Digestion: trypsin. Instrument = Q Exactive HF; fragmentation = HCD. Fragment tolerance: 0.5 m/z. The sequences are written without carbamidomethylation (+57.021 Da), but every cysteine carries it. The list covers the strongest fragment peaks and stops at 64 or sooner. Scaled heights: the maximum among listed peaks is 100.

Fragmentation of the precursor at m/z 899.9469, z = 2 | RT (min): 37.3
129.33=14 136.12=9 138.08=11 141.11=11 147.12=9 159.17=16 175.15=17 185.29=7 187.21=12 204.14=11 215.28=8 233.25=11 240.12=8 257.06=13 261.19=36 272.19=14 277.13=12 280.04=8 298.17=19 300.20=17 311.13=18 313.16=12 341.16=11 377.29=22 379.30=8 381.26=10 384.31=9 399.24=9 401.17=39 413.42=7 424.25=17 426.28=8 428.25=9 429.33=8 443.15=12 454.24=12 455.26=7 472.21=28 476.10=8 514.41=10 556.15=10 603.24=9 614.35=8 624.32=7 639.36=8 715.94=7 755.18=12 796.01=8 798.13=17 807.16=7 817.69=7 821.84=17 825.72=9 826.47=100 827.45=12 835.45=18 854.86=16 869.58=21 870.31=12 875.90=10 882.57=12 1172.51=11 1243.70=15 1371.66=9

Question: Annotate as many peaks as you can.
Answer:
159.17	imm(W)
175.15	y1
272.19	a2
300.20	b2
401.17	y3
428.25	b3
514.41	y4
624.32	y5-H2O
826.47	y7
827.45	y7 iso1
1172.51	y10
1243.70	y11
1371.66	y12

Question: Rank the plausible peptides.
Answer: LWQQACADPSKIPER
Certainty: secure, 99%
Competing matches: -

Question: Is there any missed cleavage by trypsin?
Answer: 1: after K11.

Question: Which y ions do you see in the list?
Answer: y1, y3, y4, y7, y10, y11 and y12.

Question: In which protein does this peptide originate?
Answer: BAR/IMD domain-containing adapter protein 2 (BAIAP2, Q9UQB8), residues 225 to 239.

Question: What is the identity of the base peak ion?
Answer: m/z 826.47, ion y7, the last 7 residues (PSKIPER), charge 1+.